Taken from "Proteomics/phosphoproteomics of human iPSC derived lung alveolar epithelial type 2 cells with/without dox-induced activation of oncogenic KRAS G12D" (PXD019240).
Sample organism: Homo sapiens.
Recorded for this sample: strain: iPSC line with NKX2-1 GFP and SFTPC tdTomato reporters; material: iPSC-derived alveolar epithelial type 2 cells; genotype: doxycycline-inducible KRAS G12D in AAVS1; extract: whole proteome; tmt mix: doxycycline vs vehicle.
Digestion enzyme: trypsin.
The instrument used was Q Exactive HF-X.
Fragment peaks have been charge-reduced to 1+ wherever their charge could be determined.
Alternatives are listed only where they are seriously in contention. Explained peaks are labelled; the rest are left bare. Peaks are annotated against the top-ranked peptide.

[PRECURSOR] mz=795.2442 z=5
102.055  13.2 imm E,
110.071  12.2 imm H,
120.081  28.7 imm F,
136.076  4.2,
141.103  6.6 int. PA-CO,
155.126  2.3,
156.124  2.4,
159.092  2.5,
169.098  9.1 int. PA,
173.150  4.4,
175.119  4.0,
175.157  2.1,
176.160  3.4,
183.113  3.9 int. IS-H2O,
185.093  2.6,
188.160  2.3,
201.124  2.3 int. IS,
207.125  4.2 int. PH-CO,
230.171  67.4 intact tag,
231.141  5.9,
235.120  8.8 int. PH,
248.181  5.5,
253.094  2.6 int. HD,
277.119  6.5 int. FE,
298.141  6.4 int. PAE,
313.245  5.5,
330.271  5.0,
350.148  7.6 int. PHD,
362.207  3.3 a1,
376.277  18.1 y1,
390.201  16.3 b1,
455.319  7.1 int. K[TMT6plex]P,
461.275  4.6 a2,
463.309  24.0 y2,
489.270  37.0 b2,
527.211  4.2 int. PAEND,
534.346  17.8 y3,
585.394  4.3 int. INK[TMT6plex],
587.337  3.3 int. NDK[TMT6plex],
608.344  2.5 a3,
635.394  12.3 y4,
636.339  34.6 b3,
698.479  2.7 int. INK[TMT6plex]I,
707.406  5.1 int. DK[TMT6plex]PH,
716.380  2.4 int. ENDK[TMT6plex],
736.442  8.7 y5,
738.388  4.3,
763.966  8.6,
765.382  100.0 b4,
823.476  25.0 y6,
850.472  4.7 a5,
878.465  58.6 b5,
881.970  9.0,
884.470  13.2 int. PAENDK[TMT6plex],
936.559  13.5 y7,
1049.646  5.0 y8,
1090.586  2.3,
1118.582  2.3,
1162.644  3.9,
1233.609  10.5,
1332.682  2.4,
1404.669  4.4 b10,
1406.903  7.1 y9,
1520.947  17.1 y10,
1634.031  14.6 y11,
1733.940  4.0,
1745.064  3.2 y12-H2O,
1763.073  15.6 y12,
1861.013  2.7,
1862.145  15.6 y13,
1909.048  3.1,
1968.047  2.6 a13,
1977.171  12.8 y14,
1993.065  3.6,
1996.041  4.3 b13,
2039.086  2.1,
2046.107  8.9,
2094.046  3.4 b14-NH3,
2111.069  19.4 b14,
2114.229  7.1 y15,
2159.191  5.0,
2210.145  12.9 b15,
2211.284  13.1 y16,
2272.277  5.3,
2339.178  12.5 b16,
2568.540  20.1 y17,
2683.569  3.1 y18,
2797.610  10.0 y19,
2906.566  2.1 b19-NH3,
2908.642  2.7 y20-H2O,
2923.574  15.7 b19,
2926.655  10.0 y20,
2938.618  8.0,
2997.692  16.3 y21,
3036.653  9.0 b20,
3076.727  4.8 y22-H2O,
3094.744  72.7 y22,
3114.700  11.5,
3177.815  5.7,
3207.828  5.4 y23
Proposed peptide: [TMT6plex]-C[Carbamidomethyl]VFELPAENDK[TMT6plex]PHDVEINK[TMT6plex]IISTTASK[TMT6plex] (99%)
Elemental formula: C165[13C]16H295N39[15N]4O53S
Calculated mass: 3971.1849 Da
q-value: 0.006
From protein: Vesicle-associated membrane protein-associated protein B/C (VAPB, O95292)
Protein's organism: Homo sapiens
Observed mass: 3971.185 Da